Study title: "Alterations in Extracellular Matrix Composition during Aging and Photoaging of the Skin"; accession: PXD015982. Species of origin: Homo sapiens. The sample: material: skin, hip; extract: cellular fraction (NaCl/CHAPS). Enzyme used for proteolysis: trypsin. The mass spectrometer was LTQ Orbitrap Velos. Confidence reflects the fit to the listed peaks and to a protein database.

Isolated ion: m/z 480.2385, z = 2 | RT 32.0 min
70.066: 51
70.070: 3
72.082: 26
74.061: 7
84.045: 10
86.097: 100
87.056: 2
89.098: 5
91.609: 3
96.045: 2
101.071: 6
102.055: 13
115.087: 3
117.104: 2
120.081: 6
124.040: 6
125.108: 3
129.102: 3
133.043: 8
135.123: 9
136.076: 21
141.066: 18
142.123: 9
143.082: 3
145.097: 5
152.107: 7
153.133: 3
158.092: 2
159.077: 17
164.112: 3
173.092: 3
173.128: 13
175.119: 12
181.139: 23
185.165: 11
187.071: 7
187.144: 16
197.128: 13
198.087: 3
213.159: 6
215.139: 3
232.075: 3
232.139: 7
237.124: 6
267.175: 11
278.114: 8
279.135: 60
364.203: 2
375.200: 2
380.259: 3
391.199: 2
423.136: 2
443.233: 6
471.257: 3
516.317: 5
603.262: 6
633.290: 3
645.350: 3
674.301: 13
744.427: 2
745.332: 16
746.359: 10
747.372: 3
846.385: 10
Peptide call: LTAAC(+57.02)FDR(+6.02) (prob. 0.99)
Mods: carbamidomethylation on C5 and a heavy SILAC label on R8
Elemental formula: C34[13C]6H64N12O13S
Intensity explained: 47%
Cleavages seen: 6 of 7
Source protein: Beta-galactosidase (lacZ, P00722)
Position in protein: 911-918
Species: Escherichia coli
Observed mass: 958.462 Da
Ion assignments:
* 74.061 = imm T
* 86.097 = imm L/I
* 115.087 = internal-AA-CO
* 120.081 = imm F
* 133.043 = imm C(cam)
* 143.082 = internal-AA
* 145.097 = internal-TA-CO
* 164.112 = y1-NH3+
* 173.092 = internal-TA
* 181.139 = y1+
* 187.144 = a2+
* 197.128 = b2-H2O+
* 215.139 = b2+
* 232.075 = internal-AC(+57.02)
* 279.135 = y2-NH3+
* 443.233 = y3+
* 603.262 = y4+
* 674.301 = y5+
* 745.332 = y6+
* 846.385 = y7+